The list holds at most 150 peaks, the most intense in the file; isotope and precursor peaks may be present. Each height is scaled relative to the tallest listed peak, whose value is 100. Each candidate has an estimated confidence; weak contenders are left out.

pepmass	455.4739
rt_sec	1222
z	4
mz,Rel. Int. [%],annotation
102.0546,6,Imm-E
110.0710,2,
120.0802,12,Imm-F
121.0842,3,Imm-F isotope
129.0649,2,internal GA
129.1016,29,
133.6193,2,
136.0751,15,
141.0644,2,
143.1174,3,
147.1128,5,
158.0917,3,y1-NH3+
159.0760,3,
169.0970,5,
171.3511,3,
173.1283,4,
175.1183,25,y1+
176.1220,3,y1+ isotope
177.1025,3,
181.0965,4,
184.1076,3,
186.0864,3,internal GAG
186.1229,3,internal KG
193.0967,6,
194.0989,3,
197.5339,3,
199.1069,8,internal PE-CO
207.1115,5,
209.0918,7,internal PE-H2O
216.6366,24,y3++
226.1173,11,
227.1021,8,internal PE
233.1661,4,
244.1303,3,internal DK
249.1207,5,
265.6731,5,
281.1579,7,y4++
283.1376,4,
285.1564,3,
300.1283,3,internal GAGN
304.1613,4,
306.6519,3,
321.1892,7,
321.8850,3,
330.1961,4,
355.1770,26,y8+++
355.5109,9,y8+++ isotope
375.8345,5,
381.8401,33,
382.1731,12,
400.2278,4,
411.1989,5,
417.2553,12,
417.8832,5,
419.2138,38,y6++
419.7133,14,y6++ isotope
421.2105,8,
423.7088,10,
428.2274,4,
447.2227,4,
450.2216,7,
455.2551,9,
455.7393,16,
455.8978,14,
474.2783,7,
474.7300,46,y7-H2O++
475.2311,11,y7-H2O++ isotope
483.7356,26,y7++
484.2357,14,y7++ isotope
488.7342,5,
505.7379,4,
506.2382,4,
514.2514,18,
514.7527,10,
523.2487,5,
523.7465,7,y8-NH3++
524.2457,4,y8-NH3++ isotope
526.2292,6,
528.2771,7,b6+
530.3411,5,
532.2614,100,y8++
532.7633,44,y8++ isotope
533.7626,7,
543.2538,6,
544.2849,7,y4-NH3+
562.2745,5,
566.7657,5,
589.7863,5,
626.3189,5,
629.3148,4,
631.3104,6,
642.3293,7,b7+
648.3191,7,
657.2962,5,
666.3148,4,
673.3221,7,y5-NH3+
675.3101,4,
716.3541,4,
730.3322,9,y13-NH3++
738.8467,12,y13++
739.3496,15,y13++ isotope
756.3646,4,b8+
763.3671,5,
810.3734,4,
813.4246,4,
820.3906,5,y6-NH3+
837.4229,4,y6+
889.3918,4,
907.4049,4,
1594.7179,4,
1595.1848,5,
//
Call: VDKGAGNNPEFEETRR (confidence 99%)
Modified residues: none | Chemical formula: C75H119N25O28 | Cleavages seen: 9 of 15 | From protein: LIM domain-containing protein 1 (Limd1, Q9QXD8) | Order not shown by the fragments: V1-K3, G4-G6, F11-E12, T14-R15

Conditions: Sample: Mus musculus. Sample conditions: material: keratinocytes; genotype: Cre-inducible TurboID-MAP3K1 transgenic. The protease used was trypsin. How were the spectra acquired? On Orbitrap Eclipse, using HCD.